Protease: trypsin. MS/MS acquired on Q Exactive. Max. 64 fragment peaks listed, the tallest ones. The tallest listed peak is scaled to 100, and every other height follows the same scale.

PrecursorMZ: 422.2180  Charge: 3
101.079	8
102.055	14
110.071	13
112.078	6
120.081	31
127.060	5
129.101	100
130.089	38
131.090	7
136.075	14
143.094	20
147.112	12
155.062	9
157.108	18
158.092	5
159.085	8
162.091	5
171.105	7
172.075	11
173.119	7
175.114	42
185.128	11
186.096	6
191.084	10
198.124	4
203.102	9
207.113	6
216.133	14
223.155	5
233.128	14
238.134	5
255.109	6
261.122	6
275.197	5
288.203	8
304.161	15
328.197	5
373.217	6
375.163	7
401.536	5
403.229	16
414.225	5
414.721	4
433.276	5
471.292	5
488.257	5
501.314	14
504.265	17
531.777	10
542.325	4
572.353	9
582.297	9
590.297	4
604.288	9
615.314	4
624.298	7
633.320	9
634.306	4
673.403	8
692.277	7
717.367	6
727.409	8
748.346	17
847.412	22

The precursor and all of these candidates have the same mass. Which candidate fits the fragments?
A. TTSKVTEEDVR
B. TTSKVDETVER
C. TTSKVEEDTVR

Answer: B
Ion matches (b and y): 6 for A, 9 for B and 6 for C.

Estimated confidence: 99%
Ion assignments: 304.161 -> y2 | 403.229 -> y3 | 633.320 -> y5 | 748.346 -> y6 | 847.412 -> y7 | 488.257 -> y8^2 | 531.777 -> y9^2 | 582.297 -> y10^2 | 203.102 -> b2 | 157.108 -> y1-18 | 158.092 -> y1-17 | 615.314 -> y5-18 | 102.055 -> imm. E